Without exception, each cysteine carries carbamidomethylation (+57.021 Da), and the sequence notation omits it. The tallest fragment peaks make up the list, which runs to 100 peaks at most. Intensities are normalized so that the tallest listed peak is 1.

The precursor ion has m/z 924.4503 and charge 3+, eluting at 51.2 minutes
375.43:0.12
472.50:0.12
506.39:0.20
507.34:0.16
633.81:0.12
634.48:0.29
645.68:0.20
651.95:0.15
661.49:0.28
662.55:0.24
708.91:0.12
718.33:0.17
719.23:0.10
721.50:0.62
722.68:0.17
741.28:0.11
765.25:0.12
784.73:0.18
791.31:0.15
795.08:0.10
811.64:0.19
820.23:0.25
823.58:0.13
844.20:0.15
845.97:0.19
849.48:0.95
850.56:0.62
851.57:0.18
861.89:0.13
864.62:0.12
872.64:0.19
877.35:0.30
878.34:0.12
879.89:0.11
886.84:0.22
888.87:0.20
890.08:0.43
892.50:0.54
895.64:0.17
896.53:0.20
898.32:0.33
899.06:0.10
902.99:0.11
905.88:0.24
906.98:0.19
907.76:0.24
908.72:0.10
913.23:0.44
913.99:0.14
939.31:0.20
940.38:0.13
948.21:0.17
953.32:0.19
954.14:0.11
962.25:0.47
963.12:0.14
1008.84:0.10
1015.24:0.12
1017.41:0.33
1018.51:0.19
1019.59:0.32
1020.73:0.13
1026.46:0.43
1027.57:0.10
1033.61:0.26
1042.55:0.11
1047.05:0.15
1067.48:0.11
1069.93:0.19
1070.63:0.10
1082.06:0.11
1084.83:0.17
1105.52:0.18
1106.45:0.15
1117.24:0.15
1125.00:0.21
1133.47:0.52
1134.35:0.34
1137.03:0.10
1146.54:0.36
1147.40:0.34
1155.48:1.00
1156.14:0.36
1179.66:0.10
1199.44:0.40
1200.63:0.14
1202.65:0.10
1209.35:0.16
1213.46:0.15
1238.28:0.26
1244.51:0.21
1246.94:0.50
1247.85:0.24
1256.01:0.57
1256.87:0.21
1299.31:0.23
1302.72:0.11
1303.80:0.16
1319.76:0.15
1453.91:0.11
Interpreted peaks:
| m/z | ion |
|---|---|
| 375.43 | y3 |
| 506.39 | y4 |
| 634.48 | y5 |
| 721.50 | y6 |
| 849.48 | y7 |
| 1019.59 | y9 |
| 1319.76 | y12 |
| 1155.48 | y21^2+ |
| 1179.66 | b10 |
| 633.81 | b11^2+ |
| 784.73 | b14^2+ |
| 820.23 | b15^2+ |
| 962.25 | b18^2+ |
| 1026.46 | b19^2+ |
| 1199.44 | b22^2+ |
| 1256.01 | b23^2+ |
| 1299.31 | b24^2+ |
| 1133.47 | y10 or b21^2+ |
| 722.68 | y6 M+1 |
| 850.56 | y7 M+1 |
| 1020.73 | y9 M+1 |
Proposed peptide: VYSLPGRENYSSVDANGIQSQMLSR (99%)
Mods: none | Elemental formula: C117H187N35O41S | Precursor error: -1.9 ppm | Intensity explained: 34% | Bonds covered: 14 of 24 | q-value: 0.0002 | Protein match: Cochlin (Coch, Q62507) | Protein positions: 94-118 | Protein's organism: Mus musculus | Measured neutral mass: 2770.329 Da | Order taken from the database: V1-L4, P5-Y10, S12-V13, G17-I18

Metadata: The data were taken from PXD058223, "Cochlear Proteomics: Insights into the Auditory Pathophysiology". The sample was obtained from Mus musculus. Experimental condition: strain: BALB/c; material: cochlea. The digesting enzyme was trypsin. Mass spectrometer LTQ Orbitrap Velos, fragmentation CID. Fragments were measured at unit resolution, so match them within 0.5 m/z.